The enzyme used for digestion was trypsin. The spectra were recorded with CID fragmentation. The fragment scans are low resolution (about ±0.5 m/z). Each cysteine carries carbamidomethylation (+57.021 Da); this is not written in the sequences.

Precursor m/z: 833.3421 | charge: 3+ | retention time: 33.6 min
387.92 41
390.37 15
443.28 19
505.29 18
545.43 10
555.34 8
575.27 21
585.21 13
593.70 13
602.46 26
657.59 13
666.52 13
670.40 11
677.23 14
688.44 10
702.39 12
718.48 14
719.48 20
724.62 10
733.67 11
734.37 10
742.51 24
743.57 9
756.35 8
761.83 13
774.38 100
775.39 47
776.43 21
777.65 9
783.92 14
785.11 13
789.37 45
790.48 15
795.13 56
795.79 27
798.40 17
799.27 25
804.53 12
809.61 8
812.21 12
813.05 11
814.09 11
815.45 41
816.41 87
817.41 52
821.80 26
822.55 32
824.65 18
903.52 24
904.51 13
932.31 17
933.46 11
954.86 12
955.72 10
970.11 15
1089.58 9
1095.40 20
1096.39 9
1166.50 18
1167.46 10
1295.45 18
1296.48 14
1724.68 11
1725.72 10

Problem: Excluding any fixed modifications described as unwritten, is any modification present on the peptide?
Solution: Modifications to report: none.

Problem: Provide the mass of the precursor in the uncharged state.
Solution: 2497.004 Da, the result of (m/z minus 1.00728) times 3.

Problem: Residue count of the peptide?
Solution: Number of residues: 22.

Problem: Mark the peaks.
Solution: y3 +KSR (390.37), y4 +D (505.29), y6 +GD (677.23), y7 +P (774.38), y7(2+) (387.92), y8 +E (903.52), y10 +GE (1089.58), y10(2+) (545.43), y11(2+) +N (602.46), y13(2+) +AE (702.39), y14(2+) +Y (783.92), y16(3+) +GE (585.21), y17(2+) +R (954.86), y21(3+) (795.13), b8 (932.31), b9 +Y (1095.40), b10 +A (1166.50), b11 +E (1295.45), b13(2+) +NG (733.67), b14(2+) +E (798.40), b15 +E (1724.68), y7-H2O (756.35), y7 13C (775.39), y8 13C (904.51), b8 13C (933.46), b9 13C (1096.39), b10 13C (1167.46), b11 13C (1296.48), b15 13C (1725.72)

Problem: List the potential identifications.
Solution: DTEEDRGEYAENGEEPGDDKSR
Probability: 0.99

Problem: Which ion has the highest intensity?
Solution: The annotation at m/z 774.38 is y7, which stands for the last 7 residues (PGDDKSR), charge 1+.

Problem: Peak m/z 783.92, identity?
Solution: The peak at m/z 783.92 is y14(2+): the last 14 residues (YAENGEEPGDDKSR), charge 2+.